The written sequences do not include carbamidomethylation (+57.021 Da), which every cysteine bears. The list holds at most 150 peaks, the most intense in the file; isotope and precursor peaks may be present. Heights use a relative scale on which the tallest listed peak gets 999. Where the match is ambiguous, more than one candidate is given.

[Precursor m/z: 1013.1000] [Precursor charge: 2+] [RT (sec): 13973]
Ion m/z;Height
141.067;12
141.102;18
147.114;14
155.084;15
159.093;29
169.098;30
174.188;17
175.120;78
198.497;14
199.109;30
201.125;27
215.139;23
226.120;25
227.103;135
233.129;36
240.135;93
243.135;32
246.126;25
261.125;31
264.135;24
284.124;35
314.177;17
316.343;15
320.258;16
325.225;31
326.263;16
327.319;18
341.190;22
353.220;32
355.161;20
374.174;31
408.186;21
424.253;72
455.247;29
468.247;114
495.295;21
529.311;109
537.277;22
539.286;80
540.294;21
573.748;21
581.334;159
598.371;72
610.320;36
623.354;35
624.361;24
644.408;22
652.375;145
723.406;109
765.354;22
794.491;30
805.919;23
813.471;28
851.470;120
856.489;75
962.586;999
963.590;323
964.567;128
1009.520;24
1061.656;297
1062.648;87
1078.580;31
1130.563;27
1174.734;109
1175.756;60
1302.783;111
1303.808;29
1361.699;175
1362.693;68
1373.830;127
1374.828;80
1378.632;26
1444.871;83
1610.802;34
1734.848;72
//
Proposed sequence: LDPAALAAQLVPAPVPAAALR 99%
Theoretical neutral mass: 2024.1782 Da | Explained intensity: 61% | Cleavages seen: 10 of 20 | Protein match: ProSAAS (PCSK1N, Q9UHG2) | Location: 145-165 | Neutral mass: 2024.185 Da | Stretches of unproven order: L1-A5, P12-A13, P14-V15, P16-L20
Ion assignments: 175.120 y1, 598.371 y6, 794.491 y8, 962.586 y10, 1061.656 y11, 1174.734 y12, 1302.783 y13, 1373.830 y14, 1444.871 y15, 468.247 b5, 581.334 b6, 652.375 b7, 723.406 b8, 851.470 b9, 201.125 a2, 141.102 PA-CO internal, 169.098 PA internal, 240.135 PAA internal, 284.124 DPA internal, 353.220 PAAL internal, 355.161 DPAA internal, 495.295 PAALAA internal, 963.590 y10 13C, 1374.828 y14 13C

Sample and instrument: The sample derives from Homo sapiens. Sample details: material: colon mucosa biopsy (sigmoid); clinical group: healthy control; method: nanoLC C18, Q Exactive Plus, positive DDA, label-free. The protease used was trypsin. Fragmentation: HCD.